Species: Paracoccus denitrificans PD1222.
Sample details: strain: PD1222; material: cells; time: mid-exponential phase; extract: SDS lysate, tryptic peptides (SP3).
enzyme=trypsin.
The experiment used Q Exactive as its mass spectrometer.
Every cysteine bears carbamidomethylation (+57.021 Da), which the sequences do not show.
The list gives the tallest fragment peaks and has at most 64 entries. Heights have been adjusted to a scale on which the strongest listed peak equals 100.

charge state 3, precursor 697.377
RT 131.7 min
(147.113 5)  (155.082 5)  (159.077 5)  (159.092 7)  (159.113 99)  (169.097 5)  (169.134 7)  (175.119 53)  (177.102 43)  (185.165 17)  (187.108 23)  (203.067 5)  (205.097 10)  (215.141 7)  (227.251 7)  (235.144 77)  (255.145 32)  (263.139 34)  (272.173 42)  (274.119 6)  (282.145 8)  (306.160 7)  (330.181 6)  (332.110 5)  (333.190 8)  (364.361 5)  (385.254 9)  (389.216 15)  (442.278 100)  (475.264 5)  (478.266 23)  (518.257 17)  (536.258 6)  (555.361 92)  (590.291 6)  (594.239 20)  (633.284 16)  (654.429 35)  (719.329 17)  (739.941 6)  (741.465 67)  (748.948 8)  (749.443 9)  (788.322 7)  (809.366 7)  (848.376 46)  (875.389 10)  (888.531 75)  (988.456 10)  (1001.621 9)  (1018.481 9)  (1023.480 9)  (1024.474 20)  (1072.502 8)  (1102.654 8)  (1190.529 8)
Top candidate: YVSDEPPSITLFSVIGIPR, 0.99
PTMs: none
Elemental formula: C97H152N22O29
Calculated mass: 2089.1096 Da
Intensity explained: 70%
Backbone bonds with an ion: 13 of 18
Protein match: Lipoprotein (Pden_0431, A1AZ51)
Position in protein: 35-53
Taxon: Paracoccus denitrificans
Precursor neutral mass: 2089.109 Da
Order not shown by the fragments: Y1-V2, S3-E5, P6-S8
Assigned peaks: 175.119 y1; 272.173 y2; 385.254 y3; 442.278 y4; 555.361 y5; 654.429 y6; 741.465 y7; 888.531 y8; 1001.621 y9; 1102.654 y10; 748.948 y14++; 263.139 b2; 594.239 b5; 875.389 b8; 988.456 b9; 255.145 y2-NH3; 739.941 y14-H2O++; 235.144 a2; 159.113 internal VS-CO; 169.097 internal VS-H2O; 187.108 internal VS; 203.067 internal SD; 215.141 internal IT; 282.145 internal PPS; 332.110 internal SDE; 749.443 y14++ M+1